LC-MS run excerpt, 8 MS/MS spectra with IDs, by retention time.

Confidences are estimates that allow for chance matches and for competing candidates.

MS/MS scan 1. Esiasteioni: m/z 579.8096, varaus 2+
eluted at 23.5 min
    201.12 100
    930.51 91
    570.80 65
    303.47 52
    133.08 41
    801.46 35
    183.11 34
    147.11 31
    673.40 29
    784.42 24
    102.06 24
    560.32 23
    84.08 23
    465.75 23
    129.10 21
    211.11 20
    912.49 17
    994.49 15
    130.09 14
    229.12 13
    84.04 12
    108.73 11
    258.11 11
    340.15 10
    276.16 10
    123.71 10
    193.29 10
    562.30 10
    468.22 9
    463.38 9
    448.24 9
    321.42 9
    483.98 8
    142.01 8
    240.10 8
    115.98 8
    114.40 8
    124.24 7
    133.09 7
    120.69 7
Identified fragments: y1+ (147.11), y2+ (276.16), y4+ (560.32), y5+ (673.40), y6+ (801.46), y7+ (930.51), y7++ (465.75), b2+ (229.12), y1-H2O+ (129.10), y1-NH3+ (130.09), y7-H2O+ (912.49), b2-H2O+ (211.11), b3-H2O+ (340.15), b8-H2O+ (994.49), a1+ (102.06), a2+ (201.12), parent-H2O++ (570.80), int EQ-H2O (240.10), int EQ (258.11), Imm-E-H2O (84.04), Imm-K-NH3 (84.08)
Candidates:
1. EVEQLRQEK | 99%
Modified residues: none
Protein match: Fragile X messenger ribonucleoprotein 1 homolog (Fmr1, Q9NFU0)
Order taken from the database: E1-V2, R6-Q7

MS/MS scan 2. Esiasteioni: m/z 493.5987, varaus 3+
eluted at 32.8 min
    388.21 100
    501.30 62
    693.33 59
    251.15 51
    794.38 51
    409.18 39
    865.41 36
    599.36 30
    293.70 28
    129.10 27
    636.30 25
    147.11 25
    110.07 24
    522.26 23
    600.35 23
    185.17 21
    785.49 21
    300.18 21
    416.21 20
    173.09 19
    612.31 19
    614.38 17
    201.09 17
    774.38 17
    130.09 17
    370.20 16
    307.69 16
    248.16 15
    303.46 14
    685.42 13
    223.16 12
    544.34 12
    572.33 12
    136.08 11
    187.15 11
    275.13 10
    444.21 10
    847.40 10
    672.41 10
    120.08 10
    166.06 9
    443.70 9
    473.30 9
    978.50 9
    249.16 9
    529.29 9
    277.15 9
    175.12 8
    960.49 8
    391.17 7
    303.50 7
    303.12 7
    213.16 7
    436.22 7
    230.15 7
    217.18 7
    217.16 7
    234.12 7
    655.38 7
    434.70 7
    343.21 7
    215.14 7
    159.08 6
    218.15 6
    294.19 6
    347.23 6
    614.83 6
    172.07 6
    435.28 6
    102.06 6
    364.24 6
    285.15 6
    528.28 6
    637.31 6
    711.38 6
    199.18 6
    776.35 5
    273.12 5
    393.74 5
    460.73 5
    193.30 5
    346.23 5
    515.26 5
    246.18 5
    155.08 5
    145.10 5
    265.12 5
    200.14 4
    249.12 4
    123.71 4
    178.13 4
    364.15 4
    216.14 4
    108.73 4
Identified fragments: y1+ (147.11), y2+ (248.16), y3+ (409.18), y4+ (522.26), y5+ (636.30), y6+ (693.33), y7+ (794.38), y8+ (865.41), y9+ (978.50), y11++ (614.83), b2+ (251.15), b3+ (388.21), b4+ (501.30), b5+ (614.38), b5++ (307.69), b6+ (685.42), b6++ (343.21), b7++ (393.74), y1-H2O+ (129.10), y1-NH3+ (130.09), y2-H2O+ (230.15), y3-H2O+ (391.17), y8-H2O+ (847.40), y9-H2O+ (960.49), b3-H2O+ (370.20), a2+ (223.16), a4+ (473.30), int AT-CO (145.10), int AT-H2O (155.08), int TG (159.08), int GN (172.07), int AT (173.09), int TGN (273.12), int HH (275.13), int GNI (285.15), int HIL (364.24), int HILA (435.28), Imm-H (110.07)
Candidates:
1. IHHILATGNIC[+58.0055]TK | 90%
Protein match: Vacuolar protein sorting-associated protein 29 (Vps29, Q9VPX5)

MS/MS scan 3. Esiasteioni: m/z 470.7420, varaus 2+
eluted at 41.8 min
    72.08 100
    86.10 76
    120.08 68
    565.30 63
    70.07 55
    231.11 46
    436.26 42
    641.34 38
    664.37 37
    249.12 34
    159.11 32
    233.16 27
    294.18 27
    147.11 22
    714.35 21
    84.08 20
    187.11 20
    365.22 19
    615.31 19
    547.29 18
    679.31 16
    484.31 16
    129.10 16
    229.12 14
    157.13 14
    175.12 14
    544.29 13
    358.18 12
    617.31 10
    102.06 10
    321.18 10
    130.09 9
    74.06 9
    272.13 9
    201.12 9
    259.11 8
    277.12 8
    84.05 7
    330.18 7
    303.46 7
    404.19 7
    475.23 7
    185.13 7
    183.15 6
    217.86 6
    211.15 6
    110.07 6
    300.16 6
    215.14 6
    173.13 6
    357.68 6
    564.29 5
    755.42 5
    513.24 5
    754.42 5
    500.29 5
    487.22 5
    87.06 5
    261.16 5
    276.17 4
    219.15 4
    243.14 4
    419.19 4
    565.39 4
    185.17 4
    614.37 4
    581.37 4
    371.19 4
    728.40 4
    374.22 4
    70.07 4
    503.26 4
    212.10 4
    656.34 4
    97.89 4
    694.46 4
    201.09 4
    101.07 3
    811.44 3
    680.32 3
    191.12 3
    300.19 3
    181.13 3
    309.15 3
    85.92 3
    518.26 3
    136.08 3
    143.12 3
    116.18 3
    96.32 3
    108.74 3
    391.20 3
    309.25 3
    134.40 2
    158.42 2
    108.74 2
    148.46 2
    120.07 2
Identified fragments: y1+ (147.11), y2+ (294.18), y3+ (365.22), y4+ (436.26), y5+ (565.30), y6+ (664.37), y7+ (811.44), b2+ (277.12), y1-H2O+ (129.10), y1-NH3+ (130.09), y2-H2O+ (276.17), y5-H2O+ (547.29), b2-H2O+ (259.11), b3-H2O+ (358.18), b4-H2O+ (487.22), a1+ (102.06), a2+ (249.12), int EAA (272.13), int VEA (300.16), int VEAA (371.19), int EAAF (419.19), Imm-V (72.08), Imm-E-H2O (84.05), Imm-K-NH3 (84.08), Imm-F (120.08)
Candidates:
1. EFVEAAFK | 99%
Modified residues: none
Protein match: GDP-mannose 4,6 dehydratase (Gmd, Q9VMW9)
Order taken from the database: none
Likely interfering peptide: SVLPPNWK, charge 2, m/z 470.77; its peaks: b2+ (187.11), b3+ (300.19), y4+ (544.29), y5+ (641.34), y6+ (754.42)

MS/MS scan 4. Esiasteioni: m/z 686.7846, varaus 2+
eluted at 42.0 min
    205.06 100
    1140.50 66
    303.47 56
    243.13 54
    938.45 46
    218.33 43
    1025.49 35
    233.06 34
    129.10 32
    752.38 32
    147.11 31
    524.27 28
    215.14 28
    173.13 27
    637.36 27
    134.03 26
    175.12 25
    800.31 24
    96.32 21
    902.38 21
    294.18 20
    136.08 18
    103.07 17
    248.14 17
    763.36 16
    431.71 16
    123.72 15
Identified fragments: y1+ (147.11), y2+ (294.18), y4+ (524.27), y5+ (637.36), y6+ (752.38), y8+ (938.45), y9+ (1025.49), y10+ (1140.50), b2+ (233.06), y1-H2O+ (129.10), a2+ (205.06), int LT (215.14)
Candidates:
1. AC[+58.0055]DSGEDLTEFK | 90%
Protein match: Cytosolic Fe-S cluster assembly factor Nubp1 homolog (Nubp1, Q9VJI9)

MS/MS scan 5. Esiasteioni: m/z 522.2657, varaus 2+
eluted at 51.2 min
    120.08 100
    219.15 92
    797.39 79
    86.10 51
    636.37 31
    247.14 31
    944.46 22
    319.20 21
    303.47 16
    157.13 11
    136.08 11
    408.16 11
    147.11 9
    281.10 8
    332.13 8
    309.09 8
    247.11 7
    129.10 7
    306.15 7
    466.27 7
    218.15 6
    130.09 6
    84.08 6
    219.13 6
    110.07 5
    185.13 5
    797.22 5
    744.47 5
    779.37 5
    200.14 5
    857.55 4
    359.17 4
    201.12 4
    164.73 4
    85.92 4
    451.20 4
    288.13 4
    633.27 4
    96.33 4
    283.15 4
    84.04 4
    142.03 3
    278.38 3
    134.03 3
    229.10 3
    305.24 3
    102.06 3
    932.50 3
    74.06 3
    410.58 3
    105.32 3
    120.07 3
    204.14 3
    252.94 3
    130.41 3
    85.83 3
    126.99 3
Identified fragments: y1+ (147.11), y2+ (218.15), y3+ (319.20), y4+ (466.27), y6+ (636.37), y7+ (797.39), y8+ (944.46), b2+ (247.14), b3+ (408.16), y1-H2O+ (129.10), y1-NH3+ (130.09), y2-H2O+ (200.14), y2-NH3+ (201.12), y7-H2O+ (779.37), a2+ (219.15), int FC[+58.0055]-CO (281.10), int GFT-H2O (288.13), int GFT (306.15), int FC[+58.0055] (309.09), int C[+58.0055]IG (332.13), Imm-T (74.06), Imm-K-NH3 (84.08), Imm-L/I (86.10), Imm-F (120.08)
Candidates:
1. VFC[+58.0055]IGFTAK | 90%
Protein match: Small ribosomal subunit protein eS1 (RpS3A, P55830)

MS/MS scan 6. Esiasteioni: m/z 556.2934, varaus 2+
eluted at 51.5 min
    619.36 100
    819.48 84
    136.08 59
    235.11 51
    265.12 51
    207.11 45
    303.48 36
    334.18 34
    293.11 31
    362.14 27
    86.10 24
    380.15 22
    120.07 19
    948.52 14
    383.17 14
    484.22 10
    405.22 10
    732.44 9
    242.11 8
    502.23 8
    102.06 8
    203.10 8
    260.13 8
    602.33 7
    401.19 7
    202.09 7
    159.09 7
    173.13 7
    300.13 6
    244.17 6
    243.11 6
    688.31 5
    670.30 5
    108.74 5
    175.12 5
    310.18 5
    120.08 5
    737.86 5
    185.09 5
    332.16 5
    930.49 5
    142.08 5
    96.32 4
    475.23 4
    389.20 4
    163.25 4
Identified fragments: y1+ (175.12), y5+ (619.36), y5++ (310.18), y6+ (732.44), y7+ (819.48), y8+ (948.52), b2+ (293.11), b3+ (380.15), y5-NH3+ (602.33), b3-H2O+ (362.14), a2+ (265.12), int FS-CO (207.11), int FS (235.11), int PFS (332.16), Imm-L/I (86.10), Imm-E (102.06), Imm-F (120.08), Imm-Y (136.08)
Candidates:
1. YESLPFSIR | 99%
Modified residues: none
Protein match: Cytoplasmic aconitate hydratase (Irp-1A, Q9NFX3)
Order taken from the database: P5-I8

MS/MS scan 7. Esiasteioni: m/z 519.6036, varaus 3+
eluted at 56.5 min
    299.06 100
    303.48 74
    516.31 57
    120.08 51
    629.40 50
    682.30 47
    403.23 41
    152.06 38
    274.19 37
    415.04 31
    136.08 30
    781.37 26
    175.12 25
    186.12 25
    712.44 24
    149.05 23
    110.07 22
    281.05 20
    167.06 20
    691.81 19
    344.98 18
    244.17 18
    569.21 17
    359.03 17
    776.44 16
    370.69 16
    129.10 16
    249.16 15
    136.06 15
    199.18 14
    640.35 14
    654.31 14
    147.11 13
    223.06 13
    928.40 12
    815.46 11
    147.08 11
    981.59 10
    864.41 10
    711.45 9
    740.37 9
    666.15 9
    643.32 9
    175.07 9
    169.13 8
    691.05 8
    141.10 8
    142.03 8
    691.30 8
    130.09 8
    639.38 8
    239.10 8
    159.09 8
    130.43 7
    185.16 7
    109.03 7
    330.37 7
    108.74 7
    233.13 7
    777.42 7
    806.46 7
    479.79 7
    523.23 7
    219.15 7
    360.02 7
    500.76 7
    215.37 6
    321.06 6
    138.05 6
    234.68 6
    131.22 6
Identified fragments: y1+ (175.12), y2+ (274.19), y3+ (403.23), y4+ (516.31), y5+ (629.40), y6+ (776.44), b5+ (569.21), b6+ (682.30), b7+ (781.37), b8+ (928.40), y6-CH4SO+ (712.44), b8-CH4SO+ (864.41), a2+ (186.12), a6+ (654.31), Imm-H (110.07)
Candidates:
1. NVC[+58.0055]HGLVM[+15.9949]LLEVR | 90%
Protein match: Transportin-1 (Tnpo, Q86PD5)

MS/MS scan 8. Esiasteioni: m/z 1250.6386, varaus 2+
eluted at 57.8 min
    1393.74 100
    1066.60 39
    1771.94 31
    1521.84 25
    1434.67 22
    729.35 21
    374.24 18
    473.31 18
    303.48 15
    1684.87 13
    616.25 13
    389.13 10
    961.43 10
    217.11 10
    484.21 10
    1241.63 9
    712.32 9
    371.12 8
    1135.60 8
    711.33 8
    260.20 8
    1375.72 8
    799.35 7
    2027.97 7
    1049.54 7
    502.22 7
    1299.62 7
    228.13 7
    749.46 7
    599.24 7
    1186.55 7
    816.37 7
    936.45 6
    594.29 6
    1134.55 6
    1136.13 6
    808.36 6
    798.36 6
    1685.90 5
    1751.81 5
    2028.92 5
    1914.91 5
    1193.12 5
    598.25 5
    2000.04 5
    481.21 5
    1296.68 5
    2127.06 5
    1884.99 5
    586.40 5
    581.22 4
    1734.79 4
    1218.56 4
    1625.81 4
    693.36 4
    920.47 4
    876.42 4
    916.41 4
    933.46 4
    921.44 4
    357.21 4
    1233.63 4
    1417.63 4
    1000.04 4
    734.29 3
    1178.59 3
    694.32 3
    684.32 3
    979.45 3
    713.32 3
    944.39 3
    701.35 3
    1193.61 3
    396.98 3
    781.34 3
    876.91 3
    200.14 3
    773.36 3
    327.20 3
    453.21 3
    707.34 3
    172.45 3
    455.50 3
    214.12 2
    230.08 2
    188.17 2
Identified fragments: y2+ (260.20), y3+ (374.24), y4+ (473.31), y5+ (586.40), y6+ (749.46), y9+ (1066.60), y11+ (1296.68), y12+ (1393.74), y13+ (1521.84), y14+ (1684.87), y15+ (1771.94), y16+ (1884.99), y17++ (1000.04), y20++ (1135.60), y21++ (1193.12), b4+ (389.13), b5+ (502.22), b6+ (616.25), b7+ (729.35), b8+ (816.37), b9+ (979.45), b13+ (1434.67), b16+ (1751.81), b16++ (876.42), b17+ (1914.91), b18+ (2027.97), b19+ (2127.06), y3-NH3+ (357.21), y10-NH3+ (1178.59), y12-H2O+ (1375.72), b4-H2O+ (371.12), b5-H2O+ (484.21), b6-H2O+ (598.25), b6-NH3+ (599.24), b7-H2O+ (711.33), b7-NH3+ (712.32), b8-H2O+ (798.36), b8-NH3+ (799.35), b9-H2O+ (961.43), b11-H2O+ (1186.55), b11-NH3++ (594.29), b13-NH3+ (1417.63), b16-NH3+ (1734.79), a7+ (701.35), parent-H2O++ (1241.63), int LN-CO (200.14), int VN (214.12), int LN (228.13), int KPT (327.20), int PGYY (481.21)
Candidates:
1. DDGTLNISYKPTEPGYYIVNLK | 99%
Modified residues: none
Order taken from the database: G3-T4, T12-E13, P14-Y16, L21-K22

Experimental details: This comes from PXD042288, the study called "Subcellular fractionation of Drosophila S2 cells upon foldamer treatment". Biological source: Drosophila melanogaster. The sample: material: cultured cells; medium: Schneider's Drosophila medium; time: 48 h. Digestion was done with trypsin. Instrument: Q Exactive HF (fragmentation by HCD).